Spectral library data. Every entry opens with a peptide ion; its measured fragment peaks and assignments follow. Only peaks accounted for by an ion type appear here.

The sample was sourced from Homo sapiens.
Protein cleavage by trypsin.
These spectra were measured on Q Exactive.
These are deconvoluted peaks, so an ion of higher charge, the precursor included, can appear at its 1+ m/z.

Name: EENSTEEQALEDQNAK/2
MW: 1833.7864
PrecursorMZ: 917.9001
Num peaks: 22
147.112 67 y1+
218.150 103 y2+
231.096 96 a2+
241.082 125 b2-H2O+
244.092 53 internal EN
259.092 117 b2+
332.191 151 y3+
355.124 368 b3-H2O+
373.134 123 b3+
443.225 96 y4-NH3+
460.250 153 y4+
575.279 520 y5+
690.262 78 b6+
704.317 644 y6+
817.403 999 y7+
888.437 908 y8+
999.470 136 y9-NH3+
1016.496 410 y9+
1128.517 95 y10-NH3+
1145.540 973 y10+
1274.586 784 y11+
1375.625 120 y12+
Match confidence: very high

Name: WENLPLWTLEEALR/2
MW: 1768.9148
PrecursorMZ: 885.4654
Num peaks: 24
159.090 113 imm. W
175.117 32 y1+
183.147 21 internal LP-CO
200.137 46 internal NL-CO
211.142 21 internal LP
228.133 45 internal NL
244.091 21 internal EN
288.132 36 a2+
316.126 156 b2+
413.142 41 b3-NH3+
430.168 220 b3+
488.281 30 y4+
514.295 13 internal LWTL
515.255 40 a4+
526.227 12 b4-NH3+
543.252 38 b4+
617.319 22 y5+
730.409 25 y6+
831.451 105 y7+
1017.524 115 y8+
1130.607 47 y9+
1227.661 999 y10+
1340.754 55 y11+
1454.792 69 y12+
Match confidence: very high

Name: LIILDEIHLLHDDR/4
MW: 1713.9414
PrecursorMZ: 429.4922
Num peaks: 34
175.118 200 y1+
199.180 999 a2+
201.123 21 internal LD-CO
217.081 52 internal DE-CO
223.155 70 internal IH-CO
227.175 211 b2+
229.118 67 internal LD
245.076 103 internal DE
251.149 141 internal IH
271.618 34 y4++
273.119 14 y2-NH3+
290.145 475 y2+
302.492 10 y7+++
340.257 16 b3+
342.203 20 internal ILD
358.160 120 internal LDE
364.234 51 internal IHL
380.193 43 internal EIH
405.170 97 y3+
471.241 22 internal ILDE
495.220 129 internal DEIH
542.230 311 y4+
622.801 40 y10-H2O++
623.294 22 y10-NH3++
655.314 547 y5+
679.842 16 y11-NH3++
768.397 556 y6+
905.456 910 y7+
1018.541 231 y8+
1129.576 89 y9-H2O+
1147.582 191 y9+
1262.609 969 y10+
1375.692 902 y11+
1488.782 63 y12+
Match confidence: very high